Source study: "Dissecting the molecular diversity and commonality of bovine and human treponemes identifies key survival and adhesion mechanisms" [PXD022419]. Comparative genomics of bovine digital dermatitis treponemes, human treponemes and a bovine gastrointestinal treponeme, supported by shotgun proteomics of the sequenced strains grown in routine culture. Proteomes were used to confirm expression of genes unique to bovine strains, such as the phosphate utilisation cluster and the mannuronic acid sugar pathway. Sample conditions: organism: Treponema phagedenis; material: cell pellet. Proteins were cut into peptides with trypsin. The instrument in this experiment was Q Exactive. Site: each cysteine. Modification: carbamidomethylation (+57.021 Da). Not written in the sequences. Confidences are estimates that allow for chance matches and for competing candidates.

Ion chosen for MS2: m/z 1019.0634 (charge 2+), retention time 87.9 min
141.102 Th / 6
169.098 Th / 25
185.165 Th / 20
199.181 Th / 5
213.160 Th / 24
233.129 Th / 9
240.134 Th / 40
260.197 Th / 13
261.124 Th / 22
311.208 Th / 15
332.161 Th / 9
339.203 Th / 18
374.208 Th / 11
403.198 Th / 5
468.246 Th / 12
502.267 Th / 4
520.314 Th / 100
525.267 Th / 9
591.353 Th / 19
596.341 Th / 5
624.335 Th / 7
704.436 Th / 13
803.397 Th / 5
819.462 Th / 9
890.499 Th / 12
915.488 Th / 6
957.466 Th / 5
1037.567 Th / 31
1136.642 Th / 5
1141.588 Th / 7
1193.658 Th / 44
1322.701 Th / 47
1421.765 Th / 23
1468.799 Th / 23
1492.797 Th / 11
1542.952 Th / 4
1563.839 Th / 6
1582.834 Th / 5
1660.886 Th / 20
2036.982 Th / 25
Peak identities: 520.314 y4, 1322.701 y12, 1193.658 y11, 240.134 internal-PAA, 1037.567 y9, 169.098 internal-PA, 213.160 b2, 1421.765 y13, 261.124 internal-YP, 185.165 a2, 1660.886 y16, 591.353 y5, 339.203 internal-PAAV, 704.436 y6, 260.197 y2, 890.499 y8, 468.246 internal-PAAVE, 1492.797 y14, 374.208 internal-LYP, 233.129 internal-YP-CO, 332.161 internal-YPA, 525.267 internal-PAAVEG, 819.462 y7, 141.102 internal-PA-CO, 1563.839 y15, 403.198 internal-YPAA, 1136.642 y10
Leading candidate: VLYPAAVEGVFADLAPYIK at M+1
Est. probability: 90%
Mods: none
Explained intensity: 83%
Neutral mass: 2036.112 Da (M+1 peak)
Order not fixed by the main ion series: V1-L2, P16-Y17, I18-K19